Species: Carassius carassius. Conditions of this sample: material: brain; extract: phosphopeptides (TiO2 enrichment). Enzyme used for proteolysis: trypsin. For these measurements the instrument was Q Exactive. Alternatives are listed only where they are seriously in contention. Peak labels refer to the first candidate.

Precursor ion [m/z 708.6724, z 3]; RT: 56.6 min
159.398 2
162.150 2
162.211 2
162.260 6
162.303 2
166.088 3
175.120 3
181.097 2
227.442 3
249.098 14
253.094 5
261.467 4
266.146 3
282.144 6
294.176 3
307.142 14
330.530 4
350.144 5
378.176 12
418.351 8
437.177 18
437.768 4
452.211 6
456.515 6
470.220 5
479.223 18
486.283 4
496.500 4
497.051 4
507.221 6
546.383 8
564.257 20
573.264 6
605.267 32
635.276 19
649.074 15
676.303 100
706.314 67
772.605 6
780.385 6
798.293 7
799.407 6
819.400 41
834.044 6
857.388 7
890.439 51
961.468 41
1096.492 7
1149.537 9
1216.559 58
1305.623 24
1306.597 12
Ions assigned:
- y2, 307.142
- y3, 378.176
- y4, 507.221
- y5, 635.276
- y6, 706.314
- y7, 819.400
- y8, 890.439
- y9, 961.468
- y11, 1149.537
- b2, 249.098
- b3, 350.144
- b4, 437.177
- b6, 605.267
- b7, 676.303
- b14, 1305.623
- b9-NH3, 857.388
- b10-H2O^2, 479.223
- b12-H2O^2, 573.264
- b13-H2O, 1216.559
Possible sequences:
- [-17.0265]-QHTSPAAPTTSTAALAQEAC[+57.0215]K (very strong)
Elemental formula: C88H142N26O33S; Monoisotopic mass: 2122.9953 Da; Error: +0.0 ppm; Matched intensity: 75%; Bonds covered: 14 of 20; Measured neutral mass: 2122.995 Da; Order not shown by the fragments: Q1-H2, P5-A6, P8-T10, S11-T12, C20-K21